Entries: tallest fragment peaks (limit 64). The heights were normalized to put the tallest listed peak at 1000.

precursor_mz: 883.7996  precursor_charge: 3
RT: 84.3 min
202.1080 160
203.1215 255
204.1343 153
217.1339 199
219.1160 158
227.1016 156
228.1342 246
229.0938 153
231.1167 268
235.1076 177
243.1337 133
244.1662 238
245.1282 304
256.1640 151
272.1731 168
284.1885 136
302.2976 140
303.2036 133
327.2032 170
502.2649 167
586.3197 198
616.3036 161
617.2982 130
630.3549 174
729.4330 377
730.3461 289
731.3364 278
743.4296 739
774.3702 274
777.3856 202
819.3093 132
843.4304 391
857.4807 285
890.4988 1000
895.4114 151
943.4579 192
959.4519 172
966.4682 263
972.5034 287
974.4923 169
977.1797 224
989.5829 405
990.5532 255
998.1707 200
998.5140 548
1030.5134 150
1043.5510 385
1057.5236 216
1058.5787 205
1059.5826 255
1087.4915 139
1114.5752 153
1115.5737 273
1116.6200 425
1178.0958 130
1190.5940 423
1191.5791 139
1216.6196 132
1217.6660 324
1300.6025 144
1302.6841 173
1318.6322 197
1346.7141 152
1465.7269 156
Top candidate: SRTLTAVQDAM[Oxidation]LEDLVFPTEIVGK - confident
Mods: oxidation on M11; Theoretical neutral mass: 2648.3731 Da; Explained intensity: 33%; Backbone bonds with an ion: 14 of 23; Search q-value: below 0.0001; Protein match: 40S ribosomal protein S7 (Esi_0055_0017, D7G463); Protein's organism: Ectocarpus siliculosus; Observed mass: 2648.377 Da; Order not fixed by the main ion series: S1-A6, P18-I21, G23-K24
Fragment ions:
y2: 204.1343
y3: 303.2036
b6: 630.3549
b7: 729.4330
y7: 743.4296
b14^2+: 774.3702
b8: 857.4807
y8: 890.4988
b9: 972.5034
y9: 989.5829
b10: 1043.5510
b11: 1190.5940
y11: 1217.6660
y12: 1346.7141

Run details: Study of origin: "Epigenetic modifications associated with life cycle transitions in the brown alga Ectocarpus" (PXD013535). The sample under study is from Ectocarpus siliculosus. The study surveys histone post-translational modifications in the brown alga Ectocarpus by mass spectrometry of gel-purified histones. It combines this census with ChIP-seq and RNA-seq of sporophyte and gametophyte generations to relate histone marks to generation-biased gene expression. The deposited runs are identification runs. Recorded for this sample: strain: Ec32; material: histones from isolated nuclei; extract: acid-extracted histones, SDS-PAGE gel band, protease digest. The digesting enzyme was trypsin. Note that the data were acquired on Q Exactive HF-X with HCD fragmentation.